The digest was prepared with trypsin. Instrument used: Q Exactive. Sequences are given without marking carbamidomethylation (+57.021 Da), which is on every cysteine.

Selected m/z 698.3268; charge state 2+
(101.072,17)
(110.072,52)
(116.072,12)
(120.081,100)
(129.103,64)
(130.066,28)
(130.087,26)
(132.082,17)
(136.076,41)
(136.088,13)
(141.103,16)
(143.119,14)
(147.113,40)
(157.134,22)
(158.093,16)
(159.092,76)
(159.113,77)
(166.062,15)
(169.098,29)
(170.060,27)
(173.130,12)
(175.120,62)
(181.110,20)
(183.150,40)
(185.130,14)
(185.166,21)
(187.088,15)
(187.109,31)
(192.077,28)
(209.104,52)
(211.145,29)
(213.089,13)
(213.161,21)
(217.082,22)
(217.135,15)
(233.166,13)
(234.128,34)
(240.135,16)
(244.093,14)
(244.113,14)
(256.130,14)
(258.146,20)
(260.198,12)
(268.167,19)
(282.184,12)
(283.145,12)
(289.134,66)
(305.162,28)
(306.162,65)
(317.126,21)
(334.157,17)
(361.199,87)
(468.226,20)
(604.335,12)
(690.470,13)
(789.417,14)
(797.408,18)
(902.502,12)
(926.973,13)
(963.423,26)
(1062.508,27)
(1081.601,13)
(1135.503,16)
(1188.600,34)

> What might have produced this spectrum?
WFVDEDTNELK
Estimated confidence: 99%
Alternatives: -

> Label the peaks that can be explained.
120.081: immonium F; 129.103: y1-H2O; 130.087: y1-NH3; 147.113: y1; 159.092: immonium W; 260.198: y2; 306.162: a2; 334.157: b2; 604.335: y5; 963.423: y8; 1062.508: y9

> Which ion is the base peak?
That's immonium F at m/z 120.081, in other words the immonium ion of phenylalanine.